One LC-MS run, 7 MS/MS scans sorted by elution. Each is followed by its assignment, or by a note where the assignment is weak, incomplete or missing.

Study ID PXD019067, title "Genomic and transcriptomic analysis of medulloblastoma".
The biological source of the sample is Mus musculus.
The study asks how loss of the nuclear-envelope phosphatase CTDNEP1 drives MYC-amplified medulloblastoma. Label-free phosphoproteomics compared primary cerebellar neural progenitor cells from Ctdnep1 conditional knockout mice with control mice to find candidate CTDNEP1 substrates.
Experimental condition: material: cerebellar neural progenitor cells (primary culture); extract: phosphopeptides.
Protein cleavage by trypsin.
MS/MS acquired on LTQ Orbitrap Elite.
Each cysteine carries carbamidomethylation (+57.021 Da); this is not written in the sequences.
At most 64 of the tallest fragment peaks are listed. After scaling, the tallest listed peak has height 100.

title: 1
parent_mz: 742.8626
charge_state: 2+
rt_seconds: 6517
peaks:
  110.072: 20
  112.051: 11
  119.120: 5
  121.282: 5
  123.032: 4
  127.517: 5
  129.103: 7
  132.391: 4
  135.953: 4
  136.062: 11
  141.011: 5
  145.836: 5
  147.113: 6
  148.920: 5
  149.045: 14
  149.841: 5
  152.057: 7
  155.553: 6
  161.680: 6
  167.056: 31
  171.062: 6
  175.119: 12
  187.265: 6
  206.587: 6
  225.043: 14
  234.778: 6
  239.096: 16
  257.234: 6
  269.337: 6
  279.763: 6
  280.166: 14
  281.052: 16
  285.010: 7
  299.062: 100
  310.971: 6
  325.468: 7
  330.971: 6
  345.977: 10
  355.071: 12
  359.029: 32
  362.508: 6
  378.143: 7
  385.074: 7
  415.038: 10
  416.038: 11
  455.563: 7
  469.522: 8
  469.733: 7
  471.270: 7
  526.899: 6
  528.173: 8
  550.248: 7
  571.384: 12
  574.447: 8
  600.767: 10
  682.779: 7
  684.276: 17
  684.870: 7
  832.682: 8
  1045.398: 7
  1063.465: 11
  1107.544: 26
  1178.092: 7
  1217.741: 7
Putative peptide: unassigned

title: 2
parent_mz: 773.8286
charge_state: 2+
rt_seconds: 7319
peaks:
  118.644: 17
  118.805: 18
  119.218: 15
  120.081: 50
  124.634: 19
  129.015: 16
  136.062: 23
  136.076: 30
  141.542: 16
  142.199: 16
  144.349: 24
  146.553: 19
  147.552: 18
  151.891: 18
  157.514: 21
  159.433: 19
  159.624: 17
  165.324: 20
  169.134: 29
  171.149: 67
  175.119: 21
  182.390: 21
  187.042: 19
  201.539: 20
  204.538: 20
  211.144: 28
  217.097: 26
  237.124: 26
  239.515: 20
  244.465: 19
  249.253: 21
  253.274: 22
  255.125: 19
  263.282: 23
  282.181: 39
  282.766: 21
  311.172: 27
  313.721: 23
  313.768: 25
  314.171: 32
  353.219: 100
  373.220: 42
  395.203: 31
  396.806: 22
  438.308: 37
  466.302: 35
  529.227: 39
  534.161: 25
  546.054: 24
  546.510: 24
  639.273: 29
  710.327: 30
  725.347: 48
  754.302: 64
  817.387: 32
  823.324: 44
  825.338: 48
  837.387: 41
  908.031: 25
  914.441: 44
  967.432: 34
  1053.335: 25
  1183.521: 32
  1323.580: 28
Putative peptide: no peptide assigned

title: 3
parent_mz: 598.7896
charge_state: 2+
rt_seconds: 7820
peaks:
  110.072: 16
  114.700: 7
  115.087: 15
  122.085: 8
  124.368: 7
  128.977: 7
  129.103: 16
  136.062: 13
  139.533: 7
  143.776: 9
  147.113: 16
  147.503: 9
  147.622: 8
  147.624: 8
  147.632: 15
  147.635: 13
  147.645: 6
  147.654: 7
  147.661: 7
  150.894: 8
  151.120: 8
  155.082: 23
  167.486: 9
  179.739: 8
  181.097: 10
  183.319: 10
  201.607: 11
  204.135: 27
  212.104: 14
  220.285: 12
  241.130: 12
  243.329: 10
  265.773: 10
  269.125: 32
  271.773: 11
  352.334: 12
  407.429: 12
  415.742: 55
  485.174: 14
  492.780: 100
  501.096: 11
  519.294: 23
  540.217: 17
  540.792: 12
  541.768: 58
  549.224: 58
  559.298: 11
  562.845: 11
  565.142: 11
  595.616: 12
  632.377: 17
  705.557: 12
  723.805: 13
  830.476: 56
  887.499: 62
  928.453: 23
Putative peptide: GGPGPTLS(+79.97)FVGK
Match confidence: 80%
Close rivals: something unlisted, 20%
Explained peaks: 129.103 (y1-H2O), 147.113 (y1), 155.082 (internal GP), 204.135 (y2), 212.104 (b3), 241.130 (a4), 269.125 (b4), 415.742 (y8-H3PO4^2), 492.780 (y10-H3PO4^2), 519.294 (y5-H3PO4), 541.768 (y10^2), 632.377 (y6-H3PO4), 830.476 (y8-H3PO4), 887.499 (y9-H3PO4), 928.453 (y8)

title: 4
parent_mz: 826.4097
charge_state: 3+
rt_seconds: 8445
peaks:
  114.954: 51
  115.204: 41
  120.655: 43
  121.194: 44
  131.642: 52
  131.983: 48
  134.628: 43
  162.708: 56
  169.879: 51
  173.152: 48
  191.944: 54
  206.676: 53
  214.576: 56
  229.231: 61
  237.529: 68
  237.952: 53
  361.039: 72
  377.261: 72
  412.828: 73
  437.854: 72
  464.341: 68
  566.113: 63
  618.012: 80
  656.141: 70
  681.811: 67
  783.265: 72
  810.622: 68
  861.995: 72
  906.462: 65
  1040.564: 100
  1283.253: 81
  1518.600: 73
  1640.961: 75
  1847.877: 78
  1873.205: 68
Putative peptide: no confident match

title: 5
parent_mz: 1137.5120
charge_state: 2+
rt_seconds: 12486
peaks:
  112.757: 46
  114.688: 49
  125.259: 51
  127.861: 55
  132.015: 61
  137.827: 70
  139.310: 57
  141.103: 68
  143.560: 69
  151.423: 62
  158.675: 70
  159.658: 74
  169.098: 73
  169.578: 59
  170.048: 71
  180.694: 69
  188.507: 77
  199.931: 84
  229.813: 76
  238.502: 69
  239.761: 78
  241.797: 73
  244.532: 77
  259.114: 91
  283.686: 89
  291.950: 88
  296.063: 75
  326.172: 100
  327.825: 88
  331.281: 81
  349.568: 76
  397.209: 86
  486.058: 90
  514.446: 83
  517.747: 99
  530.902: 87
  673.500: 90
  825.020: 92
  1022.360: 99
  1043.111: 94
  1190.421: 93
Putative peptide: none found

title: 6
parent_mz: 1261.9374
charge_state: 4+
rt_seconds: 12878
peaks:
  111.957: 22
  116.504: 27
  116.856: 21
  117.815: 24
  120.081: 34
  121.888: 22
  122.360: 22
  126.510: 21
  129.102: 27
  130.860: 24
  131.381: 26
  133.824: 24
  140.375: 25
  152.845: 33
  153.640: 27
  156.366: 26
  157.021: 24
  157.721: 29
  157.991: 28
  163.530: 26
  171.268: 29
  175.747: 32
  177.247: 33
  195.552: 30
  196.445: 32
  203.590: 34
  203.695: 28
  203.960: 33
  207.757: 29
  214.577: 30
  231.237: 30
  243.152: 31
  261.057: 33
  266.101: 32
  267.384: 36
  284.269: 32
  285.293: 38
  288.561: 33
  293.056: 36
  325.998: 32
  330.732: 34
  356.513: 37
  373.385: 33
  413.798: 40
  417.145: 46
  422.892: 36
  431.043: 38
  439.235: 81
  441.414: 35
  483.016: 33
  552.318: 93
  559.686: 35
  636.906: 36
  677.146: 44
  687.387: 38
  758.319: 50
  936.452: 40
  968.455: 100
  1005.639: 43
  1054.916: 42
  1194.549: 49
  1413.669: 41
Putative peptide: no peptide assigned

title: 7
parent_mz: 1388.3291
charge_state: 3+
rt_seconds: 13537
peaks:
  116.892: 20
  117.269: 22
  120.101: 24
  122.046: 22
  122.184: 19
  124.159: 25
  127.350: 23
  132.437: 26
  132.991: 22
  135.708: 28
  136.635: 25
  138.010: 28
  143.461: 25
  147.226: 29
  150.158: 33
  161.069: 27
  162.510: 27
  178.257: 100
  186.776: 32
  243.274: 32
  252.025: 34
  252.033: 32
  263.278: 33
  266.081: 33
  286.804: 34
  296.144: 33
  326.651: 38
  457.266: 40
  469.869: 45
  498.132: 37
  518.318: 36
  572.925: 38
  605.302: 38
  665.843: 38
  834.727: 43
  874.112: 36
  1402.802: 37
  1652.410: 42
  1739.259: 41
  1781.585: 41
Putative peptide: unidentified